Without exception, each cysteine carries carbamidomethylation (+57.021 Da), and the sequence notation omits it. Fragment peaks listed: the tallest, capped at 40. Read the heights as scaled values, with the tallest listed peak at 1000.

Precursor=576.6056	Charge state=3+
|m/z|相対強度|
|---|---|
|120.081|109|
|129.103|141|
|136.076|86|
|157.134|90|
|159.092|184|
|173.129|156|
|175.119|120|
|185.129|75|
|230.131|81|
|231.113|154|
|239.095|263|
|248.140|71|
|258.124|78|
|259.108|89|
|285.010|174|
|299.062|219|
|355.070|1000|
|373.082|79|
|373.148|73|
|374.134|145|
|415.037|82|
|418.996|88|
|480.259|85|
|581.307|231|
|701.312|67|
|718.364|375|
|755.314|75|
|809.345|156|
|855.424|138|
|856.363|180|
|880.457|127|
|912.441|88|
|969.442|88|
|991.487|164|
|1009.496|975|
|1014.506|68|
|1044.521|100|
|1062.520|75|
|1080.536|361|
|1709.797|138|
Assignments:
| m/z | ion |
|---|---|
| 175.12 | y1 |
| 480.26 | y4 |
| 581.31 | y5 |
| 718.36 | y6 |
| 855.42 | y7 |
| 912.44 | y8 |
| 1009.50 | y9 |
| 1080.54 | y10 |
| 991.49 | y9-H2O |
| 1062.52 | y10-H2O |
| 258.12 | b2-H2O |
| 259.11 | b2-NH3 |
| 373.15 | b3-H2O |
| 374.13 | b3-NH3 |
| 701.31 | b6-H2O |
| 856.36 | b8-NH3 |
| 248.14 | a2 |
| 120.08 | Imm-F |
| 159.09 | Imm-W |
Match: QFDAWAPGHHTGTFR
Posterior probability: 99%
Elemental formula: C79H106N24O21
Calculated monoisotopic mass: 1726.7964 Da
Bonds covered: 8 of 14
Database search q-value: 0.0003
Measured neutral mass: 1726.795 Da
Order not shown by the fragments: Q1-W5, G12-F14

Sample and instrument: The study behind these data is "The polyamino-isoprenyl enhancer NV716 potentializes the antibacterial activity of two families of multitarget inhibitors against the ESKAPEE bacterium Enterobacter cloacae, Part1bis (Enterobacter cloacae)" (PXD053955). This sample is of Enterobacter cloacae origin. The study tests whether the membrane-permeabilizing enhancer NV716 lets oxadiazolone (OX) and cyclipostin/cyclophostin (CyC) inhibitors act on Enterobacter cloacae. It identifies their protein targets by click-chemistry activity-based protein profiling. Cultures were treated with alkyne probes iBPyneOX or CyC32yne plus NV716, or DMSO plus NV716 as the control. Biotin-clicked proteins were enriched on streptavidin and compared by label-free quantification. Conditions of this sample: strain: ATCC 23355; material: cell lysate; extract: streptavidin enrichment of click-labelled proteins. The protease here was trypsin. MS instrument: Q Exactive Plus. These are deconvoluted peaks, so an ion of higher charge, the precursor included, can appear at its 1+ m/z.